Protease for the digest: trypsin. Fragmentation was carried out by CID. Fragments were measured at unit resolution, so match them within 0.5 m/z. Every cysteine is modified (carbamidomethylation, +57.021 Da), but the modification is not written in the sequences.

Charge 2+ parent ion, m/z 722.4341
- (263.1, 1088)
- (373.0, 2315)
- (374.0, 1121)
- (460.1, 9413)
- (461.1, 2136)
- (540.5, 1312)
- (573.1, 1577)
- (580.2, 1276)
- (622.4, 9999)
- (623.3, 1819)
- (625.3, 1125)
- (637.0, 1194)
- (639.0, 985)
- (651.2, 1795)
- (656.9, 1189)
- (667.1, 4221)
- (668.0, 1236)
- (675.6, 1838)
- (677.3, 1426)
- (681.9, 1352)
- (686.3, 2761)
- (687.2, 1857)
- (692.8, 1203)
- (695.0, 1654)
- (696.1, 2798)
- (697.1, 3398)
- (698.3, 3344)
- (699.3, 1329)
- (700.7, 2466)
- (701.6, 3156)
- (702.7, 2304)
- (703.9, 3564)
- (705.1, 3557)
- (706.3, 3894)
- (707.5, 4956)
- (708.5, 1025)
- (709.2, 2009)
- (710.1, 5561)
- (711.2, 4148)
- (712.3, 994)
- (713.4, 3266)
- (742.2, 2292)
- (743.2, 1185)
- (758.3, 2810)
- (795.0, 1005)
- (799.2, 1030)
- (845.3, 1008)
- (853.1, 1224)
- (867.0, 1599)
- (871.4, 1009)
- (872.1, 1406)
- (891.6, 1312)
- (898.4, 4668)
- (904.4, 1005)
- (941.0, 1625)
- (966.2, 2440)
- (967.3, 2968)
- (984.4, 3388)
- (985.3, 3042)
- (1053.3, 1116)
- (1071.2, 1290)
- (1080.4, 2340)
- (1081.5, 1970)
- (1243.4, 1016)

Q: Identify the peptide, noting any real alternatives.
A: TVYPLALILSPTR, 0.99

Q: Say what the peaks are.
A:
- 373.0: y3
- 460.1: y4
- 461.1: b4
- 573.1: y5
- 622.4: y11²⁺
- 686.3: y6
- 713.4: precursor-H2O²⁺
- 758.3: b7
- 871.4: b8
- 984.4: b9
- 1080.4: y10
- 1081.5: y10 isotope